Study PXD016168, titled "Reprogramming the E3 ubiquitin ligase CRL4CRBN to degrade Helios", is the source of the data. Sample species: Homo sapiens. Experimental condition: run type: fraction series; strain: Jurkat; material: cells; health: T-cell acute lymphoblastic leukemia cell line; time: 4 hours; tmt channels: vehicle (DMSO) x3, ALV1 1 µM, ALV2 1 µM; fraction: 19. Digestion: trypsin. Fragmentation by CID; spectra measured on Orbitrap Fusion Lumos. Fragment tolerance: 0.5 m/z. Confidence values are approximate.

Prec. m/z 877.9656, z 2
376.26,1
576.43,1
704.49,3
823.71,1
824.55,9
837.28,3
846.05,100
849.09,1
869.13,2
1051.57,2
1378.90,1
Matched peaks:
  704.49 y(5)
  1051.57 b(7)
  576.43 y(3)
  376.26 y(1)
Best candidate: [TMT6plex]-M[Oxidation]LC[Carbamidomethyl]SNAEGASLK[TMT6plex]
Probability correct: 90%
Also possible: none
Modified residues: a TMT 6/10/11-plex tag on the N-terminus, oxidation on M1, carbamidomethylation on C3 and a TMT 6/10/11-plex tag on K12; Elemental formula: C67[13C]8H129N17[15N]2O24S2; Protein match: BTB/POZ domain-containing protein KCTD9 (KCTD9, Q7L273); Protein's organism: Homo sapiens; Residues the ladder does not order: M1-E7, G8-A9, S10-L11